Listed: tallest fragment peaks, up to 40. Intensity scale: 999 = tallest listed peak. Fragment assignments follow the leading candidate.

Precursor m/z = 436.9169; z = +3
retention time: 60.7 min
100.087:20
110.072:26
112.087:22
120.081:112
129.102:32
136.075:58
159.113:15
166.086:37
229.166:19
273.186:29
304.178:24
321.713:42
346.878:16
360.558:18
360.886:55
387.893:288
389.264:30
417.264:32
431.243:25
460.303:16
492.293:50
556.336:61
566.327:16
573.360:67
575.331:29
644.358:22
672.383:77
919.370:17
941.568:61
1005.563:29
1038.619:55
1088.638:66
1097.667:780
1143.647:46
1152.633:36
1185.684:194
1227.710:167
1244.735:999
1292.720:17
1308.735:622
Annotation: 166.086: y1 | 492.293: y4 | 1005.563: y8 | 1152.633: y9 | 304.178: b2 | 417.264: b3 | 573.360: b4 | 1143.647: b9 | 575.331: y5-CH4SO | 672.383: y6-CH4SO | 941.568: y8-CH4SO | 1088.638: y9-CH4SO | 556.336: b4-NH3 | 389.264: a3 | 431.243: prec-NH3^3+ | 1308.735: prec | 112.087: immonium R-NH3 | 120.081: immonium F
Best hit: RFIRPM[Oxidation]GLRF
Certainty: 0.90
Modified residues: oxidation on M6
Elemental formula: C60H97N19O12S
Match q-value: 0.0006
From protein: Ribosome biogenesis protein NSA2 homolog (NSA2, O95478)
Position in protein: 169-178
Protein's organism: Homo sapiens

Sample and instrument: Sample from Homo sapiens. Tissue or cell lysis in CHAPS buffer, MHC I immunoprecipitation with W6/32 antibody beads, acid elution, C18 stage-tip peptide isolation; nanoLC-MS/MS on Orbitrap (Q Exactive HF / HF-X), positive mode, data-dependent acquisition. Sample details: extract: MHC class I immunoprecipitated peptides. Enzyme field: none; sample not digested.